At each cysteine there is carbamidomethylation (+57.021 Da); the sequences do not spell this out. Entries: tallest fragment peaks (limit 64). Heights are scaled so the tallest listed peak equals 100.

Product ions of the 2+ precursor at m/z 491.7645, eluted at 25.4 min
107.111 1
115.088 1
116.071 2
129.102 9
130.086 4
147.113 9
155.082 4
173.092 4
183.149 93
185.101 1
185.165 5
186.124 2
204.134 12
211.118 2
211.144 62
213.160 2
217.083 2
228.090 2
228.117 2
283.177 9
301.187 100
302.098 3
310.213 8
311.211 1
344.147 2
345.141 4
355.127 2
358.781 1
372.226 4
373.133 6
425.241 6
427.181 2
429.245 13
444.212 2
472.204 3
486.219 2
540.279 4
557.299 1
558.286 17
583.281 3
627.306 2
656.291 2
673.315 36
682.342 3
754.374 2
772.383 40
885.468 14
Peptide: PLVDEGAPGK (99%)
PTMs: none; Calculated monoisotopic mass: 981.5131 Da; Precursor mass error: +1.4 ppm; Intensity explained: 92%; Protein match: Microtubule-associated protein tau (MAPT, P10636); Protein's organism: Homo sapiens; Peptide ends: one end was not made by the enzyme
What each peak is: y1 = 147.113 | y2 = 204.134 | y3 = 301.187 | y4 = 372.226 | y5 = 429.245 | y6 = 558.286 | y7 = 673.315 | y8 = 772.383 | y9 = 885.468 | b2 = 211.144 | b3 = 310.213 | b4 = 425.241 | b7 = 682.342 | y1-H2O = 129.102 | y1-NH3 = 130.086 | y2-H2O = 186.124 | y3-H2O = 283.177 | y6-H2O = 540.279 | y7-NH3 = 656.291 | y8-H2O = 754.374 | a2 = 183.149 | internal-PG = 155.082 | internal-LV-CO = 185.165 | internal-LV = 213.160 | internal-DEG = 302.098 | internal-VDE = 344.147 | internal-DEGA = 373.133

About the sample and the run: Source organism: Homo sapiens. Conditions of this sample: treatment: CK1 delta kinase. The digesting enzyme was trypsin. The spectra come from Orbitrap Exploris 480, and fragmentation was by HCD.